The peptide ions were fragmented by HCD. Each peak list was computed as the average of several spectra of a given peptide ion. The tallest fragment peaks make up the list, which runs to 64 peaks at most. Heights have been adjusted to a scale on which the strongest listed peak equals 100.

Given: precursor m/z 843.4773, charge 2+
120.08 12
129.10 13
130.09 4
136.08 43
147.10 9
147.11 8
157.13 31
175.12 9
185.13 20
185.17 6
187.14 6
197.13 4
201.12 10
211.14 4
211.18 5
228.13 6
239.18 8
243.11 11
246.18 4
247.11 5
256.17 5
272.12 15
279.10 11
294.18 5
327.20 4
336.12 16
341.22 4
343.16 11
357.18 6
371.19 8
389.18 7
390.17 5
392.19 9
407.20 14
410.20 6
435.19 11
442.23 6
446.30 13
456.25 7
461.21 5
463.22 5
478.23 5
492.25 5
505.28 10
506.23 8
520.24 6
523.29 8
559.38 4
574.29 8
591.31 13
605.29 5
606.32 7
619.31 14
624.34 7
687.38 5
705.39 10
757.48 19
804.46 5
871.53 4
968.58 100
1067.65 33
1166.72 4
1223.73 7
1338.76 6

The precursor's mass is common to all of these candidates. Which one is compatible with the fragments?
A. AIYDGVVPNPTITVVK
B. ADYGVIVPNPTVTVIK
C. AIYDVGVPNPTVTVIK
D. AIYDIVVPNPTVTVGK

AIYDGVVPNPTITVVK, candidate A. Count the b and y ions that match: 15 for A, 8 for B, 11 for C and 5 for D.

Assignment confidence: 99%
Fragment assignments:
147.11 y1
246.18 y2
446.30 y4
559.38 y5
757.48 y7
871.53 y8
968.58 y9
1067.65 y10
1166.72 y11
1223.73 y12
1338.76 y13
185.13 b2
463.22 b4
520.24 b5
619.31 b6
129.10 y1-H2O
130.09 y1-NH3
157.13 a2
492.25 a5
591.31 a6
197.13 internal-VP
201.12 internal-TV
256.17 internal-GVV
272.12 internal-DGV
279.10 internal-YD
336.12 internal-YDG
371.19 internal-DGVV
410.20 internal-PNPT
435.19 internal-YDGV
523.29 internal-PNPTI
624.34 internal-PNPTIT
136.08 Imm-Y